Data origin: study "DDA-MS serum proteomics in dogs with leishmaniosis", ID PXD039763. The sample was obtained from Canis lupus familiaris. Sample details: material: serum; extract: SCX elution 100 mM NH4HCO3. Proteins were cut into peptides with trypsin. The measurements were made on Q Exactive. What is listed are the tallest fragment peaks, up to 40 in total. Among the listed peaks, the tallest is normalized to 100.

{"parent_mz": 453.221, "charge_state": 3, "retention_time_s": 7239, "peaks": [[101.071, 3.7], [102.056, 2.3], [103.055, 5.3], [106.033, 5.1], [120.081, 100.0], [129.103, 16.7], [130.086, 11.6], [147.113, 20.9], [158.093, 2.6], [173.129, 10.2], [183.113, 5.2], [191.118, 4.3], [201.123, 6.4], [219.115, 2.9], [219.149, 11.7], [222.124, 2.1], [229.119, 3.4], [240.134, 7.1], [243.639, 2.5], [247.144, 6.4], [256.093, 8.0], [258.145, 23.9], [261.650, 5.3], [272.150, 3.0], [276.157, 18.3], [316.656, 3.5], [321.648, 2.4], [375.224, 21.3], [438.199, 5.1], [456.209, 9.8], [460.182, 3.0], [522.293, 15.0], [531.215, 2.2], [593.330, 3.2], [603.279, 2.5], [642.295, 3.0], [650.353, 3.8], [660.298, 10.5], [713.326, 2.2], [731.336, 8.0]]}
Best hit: TVMGD[+57.0215]FGAFVEK
How sure: 45%
Alternatives: [+57.0215]-TVMGDFGAFVEK, 10%; TVM[+57.0215]GDFGAFVEK, 10%
Observed mass: 1356.641 Da
Fragment matches under the best match:
102.056: Imm-E
120.081: Imm-F
129.103: y1-18
130.086: y1-17
147.113: y1
173.129: a2
183.113: b2-18
191.118: int(AF-28)
201.123: b2
219.115: int(AF)
219.149: int(FV-28)
229.119: int(VE)
247.144: int(FV)
258.145: y2-18
261.650: y4^2
276.157: y2
375.224: y3
522.293: y4
593.330: y5
650.353: y6